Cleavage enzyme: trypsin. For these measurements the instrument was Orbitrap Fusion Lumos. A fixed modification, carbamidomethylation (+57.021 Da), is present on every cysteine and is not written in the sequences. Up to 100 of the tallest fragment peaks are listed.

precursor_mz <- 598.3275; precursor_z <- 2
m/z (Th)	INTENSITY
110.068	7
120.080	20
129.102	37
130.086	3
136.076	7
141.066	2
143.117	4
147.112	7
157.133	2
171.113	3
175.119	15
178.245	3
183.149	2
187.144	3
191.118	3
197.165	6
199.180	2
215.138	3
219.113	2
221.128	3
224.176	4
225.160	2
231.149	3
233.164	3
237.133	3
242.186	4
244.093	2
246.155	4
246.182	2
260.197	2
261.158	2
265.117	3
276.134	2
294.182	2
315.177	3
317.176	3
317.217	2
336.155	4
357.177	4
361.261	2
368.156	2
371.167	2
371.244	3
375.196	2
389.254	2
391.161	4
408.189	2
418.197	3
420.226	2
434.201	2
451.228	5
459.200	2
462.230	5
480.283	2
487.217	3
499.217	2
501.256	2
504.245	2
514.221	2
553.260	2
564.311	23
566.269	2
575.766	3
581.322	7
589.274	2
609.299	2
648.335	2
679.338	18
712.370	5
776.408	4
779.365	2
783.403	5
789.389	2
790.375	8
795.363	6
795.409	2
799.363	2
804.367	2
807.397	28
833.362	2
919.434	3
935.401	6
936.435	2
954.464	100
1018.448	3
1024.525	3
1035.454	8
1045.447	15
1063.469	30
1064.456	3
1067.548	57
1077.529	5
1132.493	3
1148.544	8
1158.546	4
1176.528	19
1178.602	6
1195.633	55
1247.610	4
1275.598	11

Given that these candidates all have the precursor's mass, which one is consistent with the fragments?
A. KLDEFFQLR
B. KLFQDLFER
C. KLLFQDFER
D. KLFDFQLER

Best fit: B

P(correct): 99%
Annotation: 954.464 = y7; 1067.548 = y8; 807.397 = y6; 564.311 = y4; 120.080 = immonium F; 679.338 = y5; 175.119 = y1; 790.375 = y6-NH3; 451.228 = y3; 391.161 = int(FQD); 242.186 = b2; 224.176 = b2-H2O; 357.177 = int(QDL); 371.244 = b3-H2O; 233.164 = int(LF-CO); 504.245 = int(LFQD); 225.160 = b2-NH3; 789.389 = y6-H2O; 434.201 = y3-NH3; 276.134 = int(FQ); 244.093 = int(QD); 261.158 = int(LF); 361.261 = a3; 389.254 = b3